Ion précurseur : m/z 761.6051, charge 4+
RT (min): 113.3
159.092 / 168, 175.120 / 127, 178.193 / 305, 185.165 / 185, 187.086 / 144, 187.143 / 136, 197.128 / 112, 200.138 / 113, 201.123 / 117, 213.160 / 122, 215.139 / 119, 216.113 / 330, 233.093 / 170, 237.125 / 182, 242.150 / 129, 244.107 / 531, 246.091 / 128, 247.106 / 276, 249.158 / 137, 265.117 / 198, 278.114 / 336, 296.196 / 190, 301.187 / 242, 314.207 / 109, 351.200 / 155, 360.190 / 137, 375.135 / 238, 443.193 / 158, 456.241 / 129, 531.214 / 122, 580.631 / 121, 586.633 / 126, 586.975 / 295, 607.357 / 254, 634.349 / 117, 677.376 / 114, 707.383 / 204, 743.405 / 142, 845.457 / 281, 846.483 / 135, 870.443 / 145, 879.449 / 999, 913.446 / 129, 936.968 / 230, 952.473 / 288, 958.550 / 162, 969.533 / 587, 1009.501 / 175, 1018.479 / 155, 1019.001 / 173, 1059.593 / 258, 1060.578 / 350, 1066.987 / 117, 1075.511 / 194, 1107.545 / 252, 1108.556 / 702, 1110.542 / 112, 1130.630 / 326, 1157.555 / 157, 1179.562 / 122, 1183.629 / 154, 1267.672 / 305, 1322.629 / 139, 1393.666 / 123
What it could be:
#1 GWMNEIYNYDPETYHATLTHSVFVR: 99%
Mods: none
Bonds covered: 12 of 24
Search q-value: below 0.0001
Taxon: Homo sapiens
Neutral mass: 3042.391 Da
Residues the ladder does not order: G1-W2, M3-Y7, P11-Y14, T19-H20, S21-V24
Identified fragments:
  159.092 immonium W
  175.120 y1
  216.113 a2
  244.107 b2
  375.135 internal-MNE
  586.633 y15^3+
  607.357 y5
  634.349 y11^2+
  845.457 y7
  870.443 y15-H2O^2+
  879.449 y15^2+
  936.968 y16^2+
  958.550 y8
  1009.501 y17-H2O^2+
  1018.479 y17^2+
  1059.593 y9
  1066.987 y18-NH3^2+
  1075.511 y18^2+
  1130.630 y10
  1267.672 y11

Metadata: This sample is of Homo sapiens origin. Conditions of this sample: material: retinal pigment epithelium, organelle-enriched fraction; clinical group: no AMD (Minnesota Grading System stage 1). The digesting enzyme was trypsin. Note that the instrument was Orbitrap Fusion Lumos.